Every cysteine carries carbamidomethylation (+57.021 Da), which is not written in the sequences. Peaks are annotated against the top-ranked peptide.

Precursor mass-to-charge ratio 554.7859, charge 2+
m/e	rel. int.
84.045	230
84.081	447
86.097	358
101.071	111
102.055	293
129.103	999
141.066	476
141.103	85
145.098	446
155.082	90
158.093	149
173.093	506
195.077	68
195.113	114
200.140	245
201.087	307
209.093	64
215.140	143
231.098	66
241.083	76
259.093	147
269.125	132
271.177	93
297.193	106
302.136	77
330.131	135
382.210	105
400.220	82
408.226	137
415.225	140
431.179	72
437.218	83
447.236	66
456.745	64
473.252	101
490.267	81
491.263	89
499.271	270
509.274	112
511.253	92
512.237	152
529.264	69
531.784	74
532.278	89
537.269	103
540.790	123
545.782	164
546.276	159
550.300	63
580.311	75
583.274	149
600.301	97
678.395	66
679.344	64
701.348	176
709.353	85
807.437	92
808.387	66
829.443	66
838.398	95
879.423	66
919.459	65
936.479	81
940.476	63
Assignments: -
Potential peptides: unidentified
Precursor neutral mass: 1107.557 Da

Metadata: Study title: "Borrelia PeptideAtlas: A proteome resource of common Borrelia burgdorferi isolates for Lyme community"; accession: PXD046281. Sample from Borreliella burgdorferi. Sample details: run type: fraction series; strain: B31-5A4; extract: total proteome, high pH reversed-phase fractionation; fraction: fraction 11.